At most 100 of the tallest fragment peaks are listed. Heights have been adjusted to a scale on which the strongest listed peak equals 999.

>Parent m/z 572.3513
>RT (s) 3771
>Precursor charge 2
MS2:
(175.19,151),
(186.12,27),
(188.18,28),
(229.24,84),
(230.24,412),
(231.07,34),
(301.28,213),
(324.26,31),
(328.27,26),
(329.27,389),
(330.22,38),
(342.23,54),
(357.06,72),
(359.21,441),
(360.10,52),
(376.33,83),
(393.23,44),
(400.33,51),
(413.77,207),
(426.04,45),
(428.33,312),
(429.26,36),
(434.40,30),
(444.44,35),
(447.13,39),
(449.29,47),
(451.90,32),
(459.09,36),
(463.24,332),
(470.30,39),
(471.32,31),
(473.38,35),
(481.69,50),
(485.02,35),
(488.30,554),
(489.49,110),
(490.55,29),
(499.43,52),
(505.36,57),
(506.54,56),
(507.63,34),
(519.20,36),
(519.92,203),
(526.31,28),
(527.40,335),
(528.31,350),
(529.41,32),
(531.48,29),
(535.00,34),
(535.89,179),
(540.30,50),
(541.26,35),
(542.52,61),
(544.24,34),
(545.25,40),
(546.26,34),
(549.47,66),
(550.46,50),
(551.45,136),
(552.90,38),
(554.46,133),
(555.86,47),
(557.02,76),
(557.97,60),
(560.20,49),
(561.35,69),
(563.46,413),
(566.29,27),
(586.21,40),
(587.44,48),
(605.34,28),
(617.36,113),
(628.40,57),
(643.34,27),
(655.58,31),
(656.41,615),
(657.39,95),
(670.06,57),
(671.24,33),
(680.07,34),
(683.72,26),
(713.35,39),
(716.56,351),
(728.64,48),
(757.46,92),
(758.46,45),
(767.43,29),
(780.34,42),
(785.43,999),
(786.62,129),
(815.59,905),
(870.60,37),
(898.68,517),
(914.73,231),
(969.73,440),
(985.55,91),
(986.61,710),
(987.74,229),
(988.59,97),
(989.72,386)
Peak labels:
ion	m/z
y1 +R	175.19
y3 +LA	359.21
y4 +E	488.30
y5 +E	617.36
y6 +V	716.56
y7 +V	815.59
b1 +(tmt)-V	329.27
b2 +V	428.33
b3 +V	527.40
b4 +E	656.41
b5 +E	785.43
b6 +L	898.68
b7 +A	969.73
y2-17	229.24
y3-17	342.23
y4-18	470.30
b5-18	767.43
a1	301.28
a2	400.33
a3	499.43
a5	757.46
a6	870.60
prec-18^2	563.46
y3+i	360.10
b2+i	429.26
y4+i	489.49
b4+i	657.39
b5+i	786.62
Possible peptides: {"(tmt)-VVVEELAR": "almost certain, 99%"}
Modifications: a TMT 6/10/11-plex tag on the N-terminus
Formula: C48[13C]4H91N12[15N]O15
Theoretical neutral mass: 1142.6862 Da
Cleavages seen: 7 of 7
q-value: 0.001
From protein: Glutamate-rich protein 3 (ERICH3, Q5RHP9)
Location: 1403-1410
Taxon: Homo sapiens
Measured neutral mass: 1142.688 Da
Stretches of unproven order: none

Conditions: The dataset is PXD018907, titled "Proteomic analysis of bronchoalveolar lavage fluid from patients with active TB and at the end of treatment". Species sampled: Homo sapiens. The sample: material: bronchoalveolar lavage fluid supernatant; mixed groups: active TB pretreatment and end of treatment in one TMT set; extract: albumin and IgG depleted, C18 StageTip fractionated peptides; fraction: fraction 3. The protease used was trypsin. Precursors were fragmented using CID; instrument: Orbitrap Fusion Lumos. Fragment m/z values are accurate only to about 0.5.